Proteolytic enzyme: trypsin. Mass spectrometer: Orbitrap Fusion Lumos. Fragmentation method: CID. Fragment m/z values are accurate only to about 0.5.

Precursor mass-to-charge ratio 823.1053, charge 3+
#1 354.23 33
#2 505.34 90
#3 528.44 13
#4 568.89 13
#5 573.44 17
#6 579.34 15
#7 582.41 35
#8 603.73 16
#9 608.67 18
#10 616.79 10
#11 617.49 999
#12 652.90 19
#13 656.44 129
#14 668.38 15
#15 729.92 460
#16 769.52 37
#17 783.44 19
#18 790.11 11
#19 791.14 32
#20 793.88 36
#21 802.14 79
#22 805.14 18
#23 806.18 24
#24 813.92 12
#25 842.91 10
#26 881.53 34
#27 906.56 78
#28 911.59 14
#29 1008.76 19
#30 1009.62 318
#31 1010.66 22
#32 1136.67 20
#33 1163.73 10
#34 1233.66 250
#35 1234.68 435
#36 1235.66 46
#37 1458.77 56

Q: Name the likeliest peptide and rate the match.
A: [TMT6plex]-IGQQPQQPGAPPQQDYT[Formyl]K[TMT6plex]
Chance of being right: 0.90

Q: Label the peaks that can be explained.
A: y2 at 505.34 | b9^2+ at 582.41 | y8^2+ at 617.49 | b4 at 656.44 | y3 at 668.38 | y11^2+ at 729.92 | y4 at 783.44 | y12^2+ at 793.88 | b6 at 881.53 | y14^2+ at 906.56 | b7 at 1009.62 | b7 isotope at 1010.66 | b9 at 1163.73 | y8 at 1233.66 | b10 at 1234.68 | b10 isotope at 1235.66 | y11 at 1458.77

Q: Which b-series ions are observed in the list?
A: b4, b6, b7, b9 and b10.

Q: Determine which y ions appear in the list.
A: y2, y3, y4, y8, y11, y12 and y14.

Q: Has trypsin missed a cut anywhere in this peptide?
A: No missed cleavages.